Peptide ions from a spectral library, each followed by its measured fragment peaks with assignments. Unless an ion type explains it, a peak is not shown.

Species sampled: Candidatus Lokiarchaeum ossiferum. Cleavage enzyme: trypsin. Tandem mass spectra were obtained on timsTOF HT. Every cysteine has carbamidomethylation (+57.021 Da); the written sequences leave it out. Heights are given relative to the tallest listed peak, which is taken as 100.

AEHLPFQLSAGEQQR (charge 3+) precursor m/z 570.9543
303.18	13	y(2)+
403.70	20	b(7)-NH3++
412.21	18	b(7)++
431.24	13	y(3)+
503.76	12	b(9)-NH3++
560.28	13	y(4)+
564.96	17	precursor-H2O+++
599.29	16	y(5)-H2O+
617.31	77	y(5)+
688.34	36	y(6)+
695.36	13	b(6)+
775.37	97	y(7)+
823.41	100	b(7)+
888.45	23	y(8)+
Estimated confidence: 99%

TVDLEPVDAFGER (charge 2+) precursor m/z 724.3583
316.15	10	b(3)+
358.16	4	internal DLE
361.18	3	y(3)+
401.24	4	a(4)+
429.24	13	b(4)+
445.73	3	y(8)++
508.25	5	y(4)+
540.26	6	b(5)-H2O+
558.28	17	b(5)+
694.31	3	y(6)+
715.35	5	precursor-H2O++
890.44	100	y(8)+
1019.47	4	y(9)+
1132.56	7	y(10)+
1247.59	10	y(11)+
Estimated confidence: 99%